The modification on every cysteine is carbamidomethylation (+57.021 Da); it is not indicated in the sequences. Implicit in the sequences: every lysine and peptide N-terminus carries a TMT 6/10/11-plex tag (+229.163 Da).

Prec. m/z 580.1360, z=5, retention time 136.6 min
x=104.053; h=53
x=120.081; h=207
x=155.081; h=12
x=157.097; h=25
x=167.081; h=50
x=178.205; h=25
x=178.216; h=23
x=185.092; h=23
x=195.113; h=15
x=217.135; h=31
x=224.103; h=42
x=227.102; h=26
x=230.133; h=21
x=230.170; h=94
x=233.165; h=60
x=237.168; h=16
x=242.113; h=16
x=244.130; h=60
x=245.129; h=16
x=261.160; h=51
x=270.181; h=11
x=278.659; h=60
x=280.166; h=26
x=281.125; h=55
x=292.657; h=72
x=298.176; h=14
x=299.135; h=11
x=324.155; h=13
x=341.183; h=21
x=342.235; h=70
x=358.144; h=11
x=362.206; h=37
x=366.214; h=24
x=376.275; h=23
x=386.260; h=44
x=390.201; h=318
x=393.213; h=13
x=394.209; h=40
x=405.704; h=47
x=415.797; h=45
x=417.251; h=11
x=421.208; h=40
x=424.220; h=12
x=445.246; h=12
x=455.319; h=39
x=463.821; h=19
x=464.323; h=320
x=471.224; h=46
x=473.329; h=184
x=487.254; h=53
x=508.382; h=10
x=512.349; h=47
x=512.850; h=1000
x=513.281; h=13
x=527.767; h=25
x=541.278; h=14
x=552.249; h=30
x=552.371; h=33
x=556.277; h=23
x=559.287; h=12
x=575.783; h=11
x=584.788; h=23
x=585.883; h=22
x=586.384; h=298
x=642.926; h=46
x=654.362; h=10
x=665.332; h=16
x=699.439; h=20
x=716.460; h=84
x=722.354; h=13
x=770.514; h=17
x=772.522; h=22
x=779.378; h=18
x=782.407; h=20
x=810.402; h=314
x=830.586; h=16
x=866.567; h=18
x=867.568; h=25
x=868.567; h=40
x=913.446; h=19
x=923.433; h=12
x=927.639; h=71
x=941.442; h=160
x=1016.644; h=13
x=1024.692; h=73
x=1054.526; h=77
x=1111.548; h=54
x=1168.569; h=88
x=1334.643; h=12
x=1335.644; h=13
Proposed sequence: CPPPEMLGGPSIFIFPPKPK, probability 99%
Modified residues: only the fixed ones | Chemical formula: C129[13C]12H221N26[15N]3O31S2 | Calculated monoisotopic mass: 2895.6363 Da | Intensity explained: 83% | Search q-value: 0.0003 | Measured neutral mass: 2895.644 Da
Peak identities:
512.850	y5++
464.323	y4++
390.201	b1
810.402	b5
586.384	y6++
120.081	immonium F
473.329	y2
941.442	b6
230.170	intact tag
1168.569	b9
716.460	y8++
1054.526	b7
1024.692	y5
927.639	y4
342.235	y5+++
233.165	int IF-CO
1111.548	b8
487.254	b2
104.053	immonium M
261.160	int IF
167.081	int PS-H2O
642.926	y7++
471.224	int PEML
415.797	y3++
224.103	int GPS-H2O
421.208	int PPPE
455.319	y2-H2O
362.206	a1
552.371	int PPK
217.135	int FP-CO
552.249	int PPPEM
280.166	int PSI-H2O
227.102	int PE
157.097	int PS-CO
185.092	int PS
376.275	y1
699.439	int FPPK
782.407	a5
913.446	a6
665.332	int PPPEML
245.129	int FP
830.586	y3
237.168	y2++
242.113	int GPS
195.113	int PP
298.176	int PSI
324.155	int PPE
1335.644	b11-H2O M+1
1334.643	b11-H2O
155.081	int GP
445.246	int PSIF
923.433	b6-H2O
299.135	int GGPS
358.144	int PEM

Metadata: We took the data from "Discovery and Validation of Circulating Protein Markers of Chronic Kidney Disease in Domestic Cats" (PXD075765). In terms of species, the sample is from Felis catus. The study sought serum protein biomarkers for early detection of chronic kidney disease in domestic cats. Serum from cats with chronic kidney disease and healthy control cats was profiled by shotgun proteomics in two independent cohorts. The proteins underwent trypsin digestion. Acquired on Orbitrap Fusion Lumos.